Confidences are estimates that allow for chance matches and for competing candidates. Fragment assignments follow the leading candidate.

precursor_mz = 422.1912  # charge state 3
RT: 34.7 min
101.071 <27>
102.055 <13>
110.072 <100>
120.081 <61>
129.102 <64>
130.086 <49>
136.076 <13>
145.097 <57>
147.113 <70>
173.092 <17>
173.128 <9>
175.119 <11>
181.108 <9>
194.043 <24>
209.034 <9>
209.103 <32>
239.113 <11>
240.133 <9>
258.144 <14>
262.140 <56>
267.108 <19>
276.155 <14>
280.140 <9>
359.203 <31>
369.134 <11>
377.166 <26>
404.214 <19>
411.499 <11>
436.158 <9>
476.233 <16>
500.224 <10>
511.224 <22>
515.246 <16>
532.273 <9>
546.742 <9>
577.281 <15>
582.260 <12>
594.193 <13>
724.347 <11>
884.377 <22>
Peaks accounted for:
| m/z | ion |
|---|---|
| 147.113 | y1 +K |
| 262.140 | y2 +D |
| 377.166 | y3 +D |
| 476.233 | y4 +V |
| 577.281 | y5 +T |
| 724.347 | y6 +F |
| 884.377 | y7 +C[+57.0215] |
| 511.224 | y8(2+) +H |
| 546.742 | y9(2+) +A |
| 582.260 | y10(2+) +A |
| 173.092 | b2 +TA |
| 129.102 | y1-18 |
| 130.086 | y1-17 |
| 280.140 | y5-18(2+) |
| 145.097 | a2 |
| 181.108 | internal-AH-28 |
| 209.103 | internal-AH |
| 369.134 | internal-AHC[+57.0215] |
| 110.072 | imm H |
| 120.081 | imm F |
Likeliest peptide: TAAHC[+57.0215]FTVDDK
Confidence: 99%
Elemental formula: C53H81N15O19S | Theoretical neutral mass: 1263.5554 Da | Precursor error: -2.9 ppm | Protein: Complement factor B (CFB, P00751) | Protein positions: 523-533 | Species: Homo sapiens | Neutral mass: 1263.552 Da | Order not fixed by the main ion series: none

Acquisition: Sample organism: Homo sapiens. Sample details: extract: depleted plasma, basic reversed-phase peptide fraction; fraction: 3. Fragmentation was done with HCD.